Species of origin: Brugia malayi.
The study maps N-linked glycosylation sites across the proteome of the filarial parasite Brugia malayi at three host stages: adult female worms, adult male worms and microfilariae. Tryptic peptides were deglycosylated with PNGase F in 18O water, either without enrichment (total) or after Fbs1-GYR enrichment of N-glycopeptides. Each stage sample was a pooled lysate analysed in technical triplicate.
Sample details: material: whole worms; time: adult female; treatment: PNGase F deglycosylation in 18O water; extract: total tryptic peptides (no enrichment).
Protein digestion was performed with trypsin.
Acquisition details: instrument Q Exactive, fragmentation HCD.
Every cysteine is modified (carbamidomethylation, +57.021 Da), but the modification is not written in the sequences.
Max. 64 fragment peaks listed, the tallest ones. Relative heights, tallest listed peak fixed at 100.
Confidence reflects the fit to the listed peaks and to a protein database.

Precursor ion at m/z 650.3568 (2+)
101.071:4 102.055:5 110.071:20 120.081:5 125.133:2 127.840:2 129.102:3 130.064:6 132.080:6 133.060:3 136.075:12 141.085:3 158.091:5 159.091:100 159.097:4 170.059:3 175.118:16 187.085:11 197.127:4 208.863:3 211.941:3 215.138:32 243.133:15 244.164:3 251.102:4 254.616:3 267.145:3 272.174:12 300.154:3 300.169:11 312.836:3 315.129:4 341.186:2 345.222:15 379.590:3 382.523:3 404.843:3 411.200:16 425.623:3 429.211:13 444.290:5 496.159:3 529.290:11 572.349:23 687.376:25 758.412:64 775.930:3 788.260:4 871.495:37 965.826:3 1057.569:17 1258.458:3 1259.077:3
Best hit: ELWLADQVGIR - 0.99
Modified residues: none
Precursor mass error: +0.6 ppm
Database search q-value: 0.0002
Species: Brugia malayi
Precursor neutral mass: 1298.699 Da
Order taken from the database: E1-L2, G9-I10
Fragment ions:
| m/z | ion |
|---|---|
| 159.09 | immonium W |
| 758.41 | y7 |
| 871.50 | y8 |
| 215.14 | a2 |
| 687.38 | y6 |
| 572.35 | y5 |
| 1057.57 | y9 |
| 175.12 | y1 |
| 411.20 | b3-18 |
| 243.13 | b2 |
| 345.22 | y3 |
| 429.21 | b3 |
| 272.17 | internal LW-28 |
| 529.29 | y9^2 |
| 300.17 | internal LW |
| 444.29 | y4 |
| 102.06 | a1 |
| 158.09 | y1-17 |
| 101.07 | immonium Q |
| 315.13 | internal ADQ |
| 300.15 | internal LAD |